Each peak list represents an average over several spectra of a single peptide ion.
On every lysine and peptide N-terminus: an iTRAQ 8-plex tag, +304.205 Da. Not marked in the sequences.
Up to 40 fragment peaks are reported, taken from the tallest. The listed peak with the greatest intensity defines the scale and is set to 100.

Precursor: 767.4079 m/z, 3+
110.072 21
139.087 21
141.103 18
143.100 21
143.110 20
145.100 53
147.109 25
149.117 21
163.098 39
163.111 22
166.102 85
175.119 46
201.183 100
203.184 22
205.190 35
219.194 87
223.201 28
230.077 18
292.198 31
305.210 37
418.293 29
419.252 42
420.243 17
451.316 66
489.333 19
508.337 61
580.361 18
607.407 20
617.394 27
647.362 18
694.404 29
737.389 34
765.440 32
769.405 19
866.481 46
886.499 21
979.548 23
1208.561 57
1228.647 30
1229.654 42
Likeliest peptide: GGFGGGAGGGDGGILTANEK (probable)
Modifications: only the fixed ones
Calculated monoisotopic mass: 2299.2018 Da
Bonds covered: 8 of 19
Peak annotations:
230.077 → int(GGD)
305.210 → intact tag
419.252 → b2
451.316 → y1
580.361 → y2
694.404 → y3
737.389 → b6
765.440 → y4
866.481 → y5
1208.561 → b13

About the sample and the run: This sample is of Escherichia coli origin. Dissociation method: HCD.